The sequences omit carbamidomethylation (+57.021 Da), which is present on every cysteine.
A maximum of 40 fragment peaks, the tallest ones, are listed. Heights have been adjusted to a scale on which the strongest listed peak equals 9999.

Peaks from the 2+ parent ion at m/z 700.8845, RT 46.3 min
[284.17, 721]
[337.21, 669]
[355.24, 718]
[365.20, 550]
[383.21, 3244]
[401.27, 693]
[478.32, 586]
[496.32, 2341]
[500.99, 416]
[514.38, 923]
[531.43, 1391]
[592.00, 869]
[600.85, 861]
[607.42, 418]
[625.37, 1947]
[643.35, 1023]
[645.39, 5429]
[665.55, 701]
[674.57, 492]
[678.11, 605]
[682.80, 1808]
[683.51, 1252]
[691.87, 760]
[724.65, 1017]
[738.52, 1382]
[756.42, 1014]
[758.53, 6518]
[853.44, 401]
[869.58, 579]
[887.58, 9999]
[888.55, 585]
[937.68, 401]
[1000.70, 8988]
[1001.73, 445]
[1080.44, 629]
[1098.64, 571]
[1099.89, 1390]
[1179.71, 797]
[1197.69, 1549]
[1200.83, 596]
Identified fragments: none made
Top candidate: unknown

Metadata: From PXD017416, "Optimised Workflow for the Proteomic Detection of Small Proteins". Source organism: Bacillus subtilis subsp. subtilis str. 168. Recorded for this sample: strain: 168 trp+; material: cells (intracellular proteins); extract: Lys-C digest; method: LTQ Orbitrap Elite, CID. The method of fragmentation was CID. Fragment m/z values are accurate only to about 0.5.